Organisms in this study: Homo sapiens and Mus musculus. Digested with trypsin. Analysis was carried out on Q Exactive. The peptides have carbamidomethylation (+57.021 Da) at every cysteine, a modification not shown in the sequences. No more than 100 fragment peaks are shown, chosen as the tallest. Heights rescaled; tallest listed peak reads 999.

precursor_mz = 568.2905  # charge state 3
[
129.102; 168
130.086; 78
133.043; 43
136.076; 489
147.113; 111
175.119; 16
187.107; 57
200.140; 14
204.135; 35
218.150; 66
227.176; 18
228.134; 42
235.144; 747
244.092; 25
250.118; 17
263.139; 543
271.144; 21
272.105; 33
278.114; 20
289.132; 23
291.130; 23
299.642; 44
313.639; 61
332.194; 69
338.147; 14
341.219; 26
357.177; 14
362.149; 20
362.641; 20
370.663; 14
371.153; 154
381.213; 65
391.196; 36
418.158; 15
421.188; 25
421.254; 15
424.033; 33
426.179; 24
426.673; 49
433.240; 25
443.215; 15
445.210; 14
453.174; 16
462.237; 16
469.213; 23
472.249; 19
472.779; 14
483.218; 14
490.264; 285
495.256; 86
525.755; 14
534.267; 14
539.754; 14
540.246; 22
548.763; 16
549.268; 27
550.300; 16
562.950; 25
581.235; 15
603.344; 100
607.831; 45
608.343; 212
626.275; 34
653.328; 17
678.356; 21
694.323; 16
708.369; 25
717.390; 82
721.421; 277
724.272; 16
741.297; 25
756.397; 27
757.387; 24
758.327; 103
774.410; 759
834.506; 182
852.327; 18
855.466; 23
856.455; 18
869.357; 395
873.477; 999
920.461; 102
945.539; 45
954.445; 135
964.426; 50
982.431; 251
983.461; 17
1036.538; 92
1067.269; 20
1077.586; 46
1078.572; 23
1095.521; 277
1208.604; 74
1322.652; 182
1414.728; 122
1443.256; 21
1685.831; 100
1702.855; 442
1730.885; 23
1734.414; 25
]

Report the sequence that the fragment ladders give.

Converting the precursor at m/z 568.2905 (3+) to neutral mass gives 1701.850 Da.

y ions: C-terminus first, starting mass water plus a proton (19.018):
y1 147.113: +128.095 = K
y2 218.150: +71.037 = A
y3 381.213: +163.063 = Y
y4 495.256: +114.043 = N
y5 608.343: +113.087 = L/I
y6 721.421: +113.078 = L/I
y7 834.506: +113.085 = L/I
y9 1077.586: +243.080 = possibly D + Q, or E + N (order not shown)
y? 1414.728: +337.142 = a gap, left open
Taking the last y ion from MH+ leaves 288.13 = possibly C(+57.02) + K (order not shown)

The b-ion series, read from the N-terminus, with a start of 1.007 (one proton):
b2 289.132: +288.125 = possibly C(+57.02) + K (order not shown)
b? 626.275: +337.143 = a gap, left open
b? 741.297: +115.022 = D
b? 869.357: +128.060 = Q
b? 982.431: +113.074 = L/I
b? 1095.521: +113.090 = L/I
b? 1208.604: +113.083 = L/I
b? 1322.652: +114.048 = N
Difference between MH+ less water and the last b ion: 362.19 = a gap, left open

These steps get as far as <288.125><337.143>DQLLLNYAK, leaving the gaps open. Any L could be I.

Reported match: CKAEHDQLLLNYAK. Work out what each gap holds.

C[+57.0215]K accounts for the 288.125 gap (calc. 288.126).
AEH accounts for the 337.143 gap (calc. 337.139).
The whole peptide comes to 1701.851 Da, against 1701.850 measured.

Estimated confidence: high, 99%
Annotated peaks: imm(Y) 136.076; precursor 1702.855; b7 869.357; y6 721.421; b9 1095.521; b8 982.431; y5 608.343; y7 834.506; b11 1322.652; y1-H2O 129.102; b6^2+ 371.153; a8 954.445; y12 1414.728; y1 147.113; y4 495.256; y1-NH3 130.086; b10 1208.604; y2 218.150; y3 381.213; b5^2+ 313.639; b8-H2O 964.426; b7-NH3^2+ 426.673; y9 1077.586; y10^2+ 607.831; y8-NH3 945.539; a1 133.043; int LNY 391.196; b5 626.275; b2-NH3 272.105; int LLN 341.219; b6 741.297; b7-H2O^2+ 426.179; b2 289.132; b6-NH3^2+ 362.641; b6-H2O^2+ 362.149; y12^3+ 472.249; b7-NH3 852.327; b6-NH3 724.272; int LNYA 462.237; int AEHD 453.174; int AEH 338.147; y2-H2O 200.140; int DQL 357.177; b9-NH3^2+ 539.754
Apparently also in the isolation window: VYVGNLGTGAGK (2+), giving y2 204.135; b2 263.139; y4 332.194; y5 433.240; y6 490.264; y7 603.344; y8 717.390; y9 774.410; y10 873.477; y11 1036.538